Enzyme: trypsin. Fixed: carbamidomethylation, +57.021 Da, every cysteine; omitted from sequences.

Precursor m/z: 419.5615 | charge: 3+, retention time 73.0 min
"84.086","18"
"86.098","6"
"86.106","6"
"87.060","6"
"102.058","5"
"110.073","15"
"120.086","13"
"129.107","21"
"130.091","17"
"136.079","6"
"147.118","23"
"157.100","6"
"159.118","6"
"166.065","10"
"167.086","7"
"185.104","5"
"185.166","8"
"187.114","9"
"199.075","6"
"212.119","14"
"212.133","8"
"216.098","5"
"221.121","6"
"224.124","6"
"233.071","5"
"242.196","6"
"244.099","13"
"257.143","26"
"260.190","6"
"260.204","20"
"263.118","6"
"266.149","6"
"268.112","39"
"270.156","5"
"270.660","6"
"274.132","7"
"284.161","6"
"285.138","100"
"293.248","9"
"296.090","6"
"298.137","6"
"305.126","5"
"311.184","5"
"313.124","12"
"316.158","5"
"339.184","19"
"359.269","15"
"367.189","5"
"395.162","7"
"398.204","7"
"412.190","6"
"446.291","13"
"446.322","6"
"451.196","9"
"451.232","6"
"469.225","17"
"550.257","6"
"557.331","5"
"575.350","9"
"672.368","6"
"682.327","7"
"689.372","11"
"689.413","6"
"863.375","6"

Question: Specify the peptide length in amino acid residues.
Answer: 11 residues long.

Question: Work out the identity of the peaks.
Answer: imm. L/I (86.098); imm. E (102.058); imm. H (110.073); a2 (257.143); y2 (260.204); b2 (285.138); y3 (359.269); y4 (446.291); b4 (469.225); y5-H2O (557.331); y5 (575.350); y6-NH3 (672.368); b6 (682.327); y6 (689.372)

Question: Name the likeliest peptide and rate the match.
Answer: FHPSVNESVIK
Reliability: 99%

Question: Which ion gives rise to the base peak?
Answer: m/z 285.138 is labelled b2, which refers to the first 2 residues (FH), charge 1+.

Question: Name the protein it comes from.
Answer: NADP-specific glutamate dehydrogenase (gdhA, P55990, Helicobacter pylori), residues 93 to 103.

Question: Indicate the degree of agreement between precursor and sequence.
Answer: Against the calculated m/z of 419.5593, the error is +5.2 ppm.